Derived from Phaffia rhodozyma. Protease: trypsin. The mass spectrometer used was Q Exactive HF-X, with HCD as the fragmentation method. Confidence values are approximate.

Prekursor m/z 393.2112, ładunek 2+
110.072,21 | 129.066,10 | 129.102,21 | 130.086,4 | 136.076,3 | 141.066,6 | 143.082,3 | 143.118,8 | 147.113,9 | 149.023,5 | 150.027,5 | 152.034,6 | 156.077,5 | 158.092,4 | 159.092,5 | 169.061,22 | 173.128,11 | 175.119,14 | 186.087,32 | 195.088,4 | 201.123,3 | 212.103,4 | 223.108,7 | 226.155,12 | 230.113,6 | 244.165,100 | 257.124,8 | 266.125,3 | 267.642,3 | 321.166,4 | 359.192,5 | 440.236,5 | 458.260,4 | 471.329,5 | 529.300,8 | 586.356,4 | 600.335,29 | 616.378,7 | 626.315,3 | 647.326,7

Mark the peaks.
147.113 y1 +K; 244.165 y2 +P; 359.192 y3 +D; 458.260 y4 +V; 529.300 y5 +A; 600.335 y6 +A; 186.087 b2 +GQ; 257.124 b3 +A; 129.102 y1-H2O; 130.086 y1-NH3; 226.155 y2-H2O; 169.061 b2-NH3; 158.092 a2; 143.082 int AA

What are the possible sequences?
GQAAVDPK
Assignment confidence: 0.99

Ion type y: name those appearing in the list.
y1, y2, y3, y4, y5 and y6.

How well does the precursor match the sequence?
Theory gives m/z 393.2112; the error is then -0.1 ppm.

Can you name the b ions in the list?
b2 and b3.

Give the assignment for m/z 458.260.
The peak at m/z 458.260 belongs to y4, i.e. the last 4 residues (VDPK), charge 1+.